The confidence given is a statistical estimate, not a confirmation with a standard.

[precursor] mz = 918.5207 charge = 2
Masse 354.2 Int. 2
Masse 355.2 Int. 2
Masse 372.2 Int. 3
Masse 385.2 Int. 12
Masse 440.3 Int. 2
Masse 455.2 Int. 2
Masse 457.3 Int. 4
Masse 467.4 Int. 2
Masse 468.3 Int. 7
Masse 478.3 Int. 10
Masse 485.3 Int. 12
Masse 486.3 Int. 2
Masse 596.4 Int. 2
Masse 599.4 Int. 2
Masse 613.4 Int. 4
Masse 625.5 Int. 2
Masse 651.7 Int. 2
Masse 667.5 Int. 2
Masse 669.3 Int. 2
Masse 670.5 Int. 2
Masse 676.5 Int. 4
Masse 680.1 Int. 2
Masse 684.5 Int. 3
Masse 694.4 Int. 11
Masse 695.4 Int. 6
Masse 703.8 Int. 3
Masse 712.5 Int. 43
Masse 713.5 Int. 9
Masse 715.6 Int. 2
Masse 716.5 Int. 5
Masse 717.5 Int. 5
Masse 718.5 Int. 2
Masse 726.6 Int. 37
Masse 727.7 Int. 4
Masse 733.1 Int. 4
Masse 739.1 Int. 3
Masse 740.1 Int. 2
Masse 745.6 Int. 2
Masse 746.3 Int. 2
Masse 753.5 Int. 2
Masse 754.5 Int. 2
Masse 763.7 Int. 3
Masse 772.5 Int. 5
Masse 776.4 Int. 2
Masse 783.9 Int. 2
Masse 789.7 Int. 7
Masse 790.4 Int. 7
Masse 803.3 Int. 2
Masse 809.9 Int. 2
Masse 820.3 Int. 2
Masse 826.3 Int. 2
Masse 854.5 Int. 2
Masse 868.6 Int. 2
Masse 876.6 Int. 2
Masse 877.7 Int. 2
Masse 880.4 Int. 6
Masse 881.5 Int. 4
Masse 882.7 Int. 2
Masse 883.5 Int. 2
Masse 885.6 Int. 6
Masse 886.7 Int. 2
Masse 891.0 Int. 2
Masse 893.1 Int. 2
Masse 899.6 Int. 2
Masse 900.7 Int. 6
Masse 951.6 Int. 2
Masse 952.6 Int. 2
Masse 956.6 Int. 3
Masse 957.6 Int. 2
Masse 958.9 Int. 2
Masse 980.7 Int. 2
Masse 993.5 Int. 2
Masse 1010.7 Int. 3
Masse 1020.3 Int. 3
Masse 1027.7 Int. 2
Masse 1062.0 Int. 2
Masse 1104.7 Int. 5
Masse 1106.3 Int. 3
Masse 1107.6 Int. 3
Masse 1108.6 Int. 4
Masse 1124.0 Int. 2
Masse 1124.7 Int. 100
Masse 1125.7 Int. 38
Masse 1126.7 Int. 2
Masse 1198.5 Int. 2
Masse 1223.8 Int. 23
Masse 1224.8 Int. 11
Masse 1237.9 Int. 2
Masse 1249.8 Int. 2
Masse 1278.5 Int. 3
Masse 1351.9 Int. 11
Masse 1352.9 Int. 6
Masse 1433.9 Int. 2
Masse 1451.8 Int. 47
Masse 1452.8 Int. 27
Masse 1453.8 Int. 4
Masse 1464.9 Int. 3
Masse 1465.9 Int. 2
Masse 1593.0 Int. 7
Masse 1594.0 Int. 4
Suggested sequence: SGINIKVPAAGSAANIQPK, probability 0.98
Chemical formula: C80H138N24O25 | Calculated mass: 1835.0265 Da | Matched intensity: 49% | Cleavages seen: 7 of 18 | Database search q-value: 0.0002 | Protein's organism: Chlamydomonas reinhardtii | Observed mass: 1835.027 Da | Residues whose order the peaks leave open: S1-I5, G11-Q17, P18-K19
Matched peaks: 885.6 is y9; 956.6 is y10; 1027.7 is y11; 1124.7 is y12; 1223.8 is y13; 1351.9 is y14; 613.4 is b6; 712.5 is b7; 951.6 is b10; 1593.0 is b17; 1010.7 is y11-NH3; 1107.6 is y12-NH3; 694.4 is b7-H2O; 457.3 is a5; 684.5 is a7; 485.3 is b5 or y4; 713.5 is b7 13C; 886.7 is y9 13C; 957.6 is y10 13C; 1125.7 is y12 13C; 1224.8 is y13 13C; 1352.9 is y14 13C; 1594.0 is b17 13C

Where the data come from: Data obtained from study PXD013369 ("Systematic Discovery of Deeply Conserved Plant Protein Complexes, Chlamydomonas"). The sample originates from Chlamydomonas reinhardtii. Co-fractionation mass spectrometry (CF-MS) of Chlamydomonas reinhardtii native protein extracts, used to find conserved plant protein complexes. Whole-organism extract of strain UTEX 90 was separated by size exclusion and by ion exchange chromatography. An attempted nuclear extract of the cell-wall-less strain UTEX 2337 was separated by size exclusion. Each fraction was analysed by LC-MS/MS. Experimental condition: run type: fraction series; strain: UTEX 2337 (cell wall-less); material: whole cells; extract: nuclear extract (CelLytic PN kit); method: size exclusion fractionation (BioSep-SEC-s4000), Orbitrap Fusion; fraction: 27. Enzyme used for proteolysis: trypsin. Fragment m/z values are accurate only to about 0.5.